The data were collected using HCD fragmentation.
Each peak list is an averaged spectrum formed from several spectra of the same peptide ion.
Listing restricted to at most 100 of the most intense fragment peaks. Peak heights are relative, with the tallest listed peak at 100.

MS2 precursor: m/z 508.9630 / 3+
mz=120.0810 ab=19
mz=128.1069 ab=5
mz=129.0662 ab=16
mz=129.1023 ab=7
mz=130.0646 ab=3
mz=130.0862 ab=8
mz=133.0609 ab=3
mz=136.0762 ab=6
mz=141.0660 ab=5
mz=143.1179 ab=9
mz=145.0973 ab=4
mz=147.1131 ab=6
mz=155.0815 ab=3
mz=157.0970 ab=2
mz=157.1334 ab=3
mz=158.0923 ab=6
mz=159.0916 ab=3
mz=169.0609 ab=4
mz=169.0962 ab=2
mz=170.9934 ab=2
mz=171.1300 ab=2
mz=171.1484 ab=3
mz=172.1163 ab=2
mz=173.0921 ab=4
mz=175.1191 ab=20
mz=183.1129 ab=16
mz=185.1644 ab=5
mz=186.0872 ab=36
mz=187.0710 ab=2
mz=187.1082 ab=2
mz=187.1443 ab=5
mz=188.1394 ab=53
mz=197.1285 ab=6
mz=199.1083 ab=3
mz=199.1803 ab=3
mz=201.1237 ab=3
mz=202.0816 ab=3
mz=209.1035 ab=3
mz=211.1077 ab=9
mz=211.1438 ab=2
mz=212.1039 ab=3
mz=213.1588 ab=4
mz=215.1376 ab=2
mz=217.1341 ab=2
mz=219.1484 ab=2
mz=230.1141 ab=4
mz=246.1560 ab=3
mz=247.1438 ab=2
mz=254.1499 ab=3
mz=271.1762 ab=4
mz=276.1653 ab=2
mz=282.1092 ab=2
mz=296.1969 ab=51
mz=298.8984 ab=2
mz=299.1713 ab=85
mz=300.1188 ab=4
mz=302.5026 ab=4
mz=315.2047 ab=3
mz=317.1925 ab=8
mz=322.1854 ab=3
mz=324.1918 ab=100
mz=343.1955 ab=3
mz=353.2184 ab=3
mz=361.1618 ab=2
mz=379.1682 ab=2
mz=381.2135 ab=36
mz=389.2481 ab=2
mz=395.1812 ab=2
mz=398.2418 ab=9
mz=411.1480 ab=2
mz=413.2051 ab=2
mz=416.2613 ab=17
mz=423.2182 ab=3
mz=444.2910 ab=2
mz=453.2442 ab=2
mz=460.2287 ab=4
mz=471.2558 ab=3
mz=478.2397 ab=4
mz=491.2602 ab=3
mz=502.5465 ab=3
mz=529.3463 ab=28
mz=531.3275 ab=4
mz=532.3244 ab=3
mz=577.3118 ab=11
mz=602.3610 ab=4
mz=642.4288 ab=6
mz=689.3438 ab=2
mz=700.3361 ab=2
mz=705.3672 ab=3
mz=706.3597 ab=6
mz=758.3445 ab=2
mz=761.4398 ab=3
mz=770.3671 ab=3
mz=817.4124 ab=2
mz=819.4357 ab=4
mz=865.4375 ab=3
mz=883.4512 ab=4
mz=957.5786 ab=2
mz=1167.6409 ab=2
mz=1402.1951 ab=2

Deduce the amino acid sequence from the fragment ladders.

Neutral precursor mass: 1523.867 Da, from m/z 508.9630 at charge 3+.

Reading from the C-terminal end, the y series starts at water plus a proton (19.018):
y1 175.1191: +156.1013 = R
y2 246.1560: +71.0369 = A
y3 317.1925: +71.0365 = A
y4 416.2613: +99.0688 = V
y5 529.3463: +113.0850 = L/I
y6 642.4288: +113.0825 = L/I
y? 957.5786: +315.1498 = an unread stretch
Remainder from the last y ion to MH+: 567.30 = an unread stretch

b ions in order from the N-terminus, measured from a proton (1.007):
b2 173.0921: +172.0848 = a gap (could be A + T, in either order)
b3 230.1141: +57.0220 = G
b4 343.1955: +113.0814 = L/I
b5 471.2558: +128.0603 = Q
b? 770.3671: +299.1113 = an unread stretch
b? 883.4512: +113.0841 = L/I

Across the two ladders, b 471.2558 to the complement of y 957.5786: 97.05 = P
Across the two ladders, b 770.3671 to the complement of y 957.5786: 202.06 = a gap (could be A + M, or C + V, or D + S, in either order)

Together the steps give {172.0848}GLQP{202.06}LLLVAAR, with each open stretch written as its mass. Each L may be isoleucine.

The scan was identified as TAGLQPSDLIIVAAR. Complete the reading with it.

172.0848 Da is TA, whose residues add up to 172.085.
202.06 Da is SD, whose residues add up to 202.059.
Whole peptide: calculated 1523.867 Da, measured 1523.867.

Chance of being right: 0.99
Fragment annotation:
145.0973	a2
155.0815	b2-H2O
158.0923	y1-NH3
173.0921	b2
175.1191	y1
212.1039	b3-H2O
230.1141	b3
246.1560	y2
315.2047	a4
317.1925	y3
343.1955	b4
416.2613	y4
453.2442	b5-H2O
471.2558	b5
529.3463	y5
642.4288	y6
770.3671	b8
865.4375	b9-H2O
883.4512	b9
957.5786	y9